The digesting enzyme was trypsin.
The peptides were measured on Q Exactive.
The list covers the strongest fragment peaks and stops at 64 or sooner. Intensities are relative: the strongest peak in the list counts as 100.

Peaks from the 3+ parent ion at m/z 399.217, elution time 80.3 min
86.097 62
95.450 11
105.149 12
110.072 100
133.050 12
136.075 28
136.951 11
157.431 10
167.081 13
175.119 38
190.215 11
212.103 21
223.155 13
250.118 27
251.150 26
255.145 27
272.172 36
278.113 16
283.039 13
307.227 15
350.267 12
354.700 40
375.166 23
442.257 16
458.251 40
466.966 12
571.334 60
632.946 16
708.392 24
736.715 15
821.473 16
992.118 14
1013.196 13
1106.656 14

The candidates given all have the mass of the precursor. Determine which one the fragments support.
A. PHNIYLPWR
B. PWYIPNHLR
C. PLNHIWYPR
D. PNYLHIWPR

Answer: D
Tally of matched b and y ions: 3 for A, 1 for B, 2 for C and 9 for D.

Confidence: very strong, 99%
Peak identities: {"86.097": "immonium L/I", "110.072": "immonium H", "136.075": "immonium Y", "175.119": "y1", "212.103": "b2", "223.155": "int. LH-CO", "250.118": "int. NY-CO", "251.150": "int. LH", "255.145": "y2-NH3", "272.172": "y2", "278.113": "int. NY", "354.700": "y5++", "375.166": "b3", "458.251": "y3", "571.334": "y4", "708.392": "y5", "821.473": "y6"}